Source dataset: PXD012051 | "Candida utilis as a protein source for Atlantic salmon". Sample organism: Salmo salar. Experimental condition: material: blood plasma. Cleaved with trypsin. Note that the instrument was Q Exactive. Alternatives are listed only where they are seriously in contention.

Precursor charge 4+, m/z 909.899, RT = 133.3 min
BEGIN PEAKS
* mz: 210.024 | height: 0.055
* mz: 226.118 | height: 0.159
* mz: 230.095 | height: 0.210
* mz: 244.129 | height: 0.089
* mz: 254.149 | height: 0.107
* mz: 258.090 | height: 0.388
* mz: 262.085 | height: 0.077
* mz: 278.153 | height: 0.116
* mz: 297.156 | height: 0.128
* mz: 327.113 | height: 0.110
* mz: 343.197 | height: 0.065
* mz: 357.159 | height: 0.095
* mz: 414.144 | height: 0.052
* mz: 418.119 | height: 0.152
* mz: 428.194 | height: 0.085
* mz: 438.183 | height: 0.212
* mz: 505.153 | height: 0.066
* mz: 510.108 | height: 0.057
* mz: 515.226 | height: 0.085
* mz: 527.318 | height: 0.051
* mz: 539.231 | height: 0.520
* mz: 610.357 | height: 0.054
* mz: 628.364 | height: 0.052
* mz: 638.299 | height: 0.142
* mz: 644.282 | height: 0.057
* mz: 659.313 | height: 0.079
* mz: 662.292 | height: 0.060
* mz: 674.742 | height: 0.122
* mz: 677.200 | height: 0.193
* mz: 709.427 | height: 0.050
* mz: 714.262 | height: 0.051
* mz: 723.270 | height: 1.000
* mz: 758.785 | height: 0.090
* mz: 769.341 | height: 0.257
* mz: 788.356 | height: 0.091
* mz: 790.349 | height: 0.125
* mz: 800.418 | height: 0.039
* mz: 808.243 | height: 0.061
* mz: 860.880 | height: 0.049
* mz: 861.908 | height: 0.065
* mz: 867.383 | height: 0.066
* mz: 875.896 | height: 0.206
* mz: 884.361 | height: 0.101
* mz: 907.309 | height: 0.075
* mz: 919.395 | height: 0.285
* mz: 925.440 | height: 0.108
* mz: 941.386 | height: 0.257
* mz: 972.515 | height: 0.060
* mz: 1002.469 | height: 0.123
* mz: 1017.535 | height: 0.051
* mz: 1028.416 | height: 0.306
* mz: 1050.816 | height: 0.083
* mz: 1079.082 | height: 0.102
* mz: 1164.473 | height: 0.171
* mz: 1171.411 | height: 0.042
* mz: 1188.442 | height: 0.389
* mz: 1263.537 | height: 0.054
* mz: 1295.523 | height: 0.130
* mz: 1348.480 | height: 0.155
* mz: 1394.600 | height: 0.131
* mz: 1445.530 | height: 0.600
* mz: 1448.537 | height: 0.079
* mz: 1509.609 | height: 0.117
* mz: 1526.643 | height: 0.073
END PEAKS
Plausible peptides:
  MPQASFQEMGGMVDKIVATVAPC(+57.02)C(+57.02)SGDMVTC(+57.02)MK (98%)
Molecular formula: C149H246N40O49S8; Cleavages seen: 24 of 32; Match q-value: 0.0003; Source protein: Albumin 1 (alb1, P21848); Species: Salmo salar
Interpreted peaks: y2+ at 278.153, y3+ at 438.183, y4+ at 539.231, y5+ at 638.299, y6+ at 769.341, y7+ at 884.361, y8+ at 941.386, y9+ at 1028.416, y10+ at 1188.442, y11+ at 1348.480, y11++ at 674.742, y12+ at 1445.530, y12++ at 723.270, y13++ at 758.785, b3+ at 357.159, b4+ at 428.194, b5+ at 515.226, b6+ at 662.292, b7+ at 790.349, b8+ at 919.395, b11+ at 1164.473, b12+ at 1295.523, b13+ at 1394.600, b14+ at 1509.609, b16++ at 875.896, b17++ at 925.440, y10-NH3+ at 1171.411, y12-H2O++ at 714.262, b6-H2O+ at 644.282, b16-NH3++ at 867.383, b19-H2O++ at 1002.469, int PQ at 226.118, int PC(+57.02)-CO at 230.095, int DK at 244.129, int PC(+57.02) at 258.090, int TC(+57.02) at 262.085, int PQA at 297.156, int VDK at 343.197, int PC(+57.02)C(+57.02) at 418.119, int PC(+57.02)C(+57.02)S at 505.153, int PQASFQ at 659.313, int PC(+57.02)C(+57.02)SGD at 677.200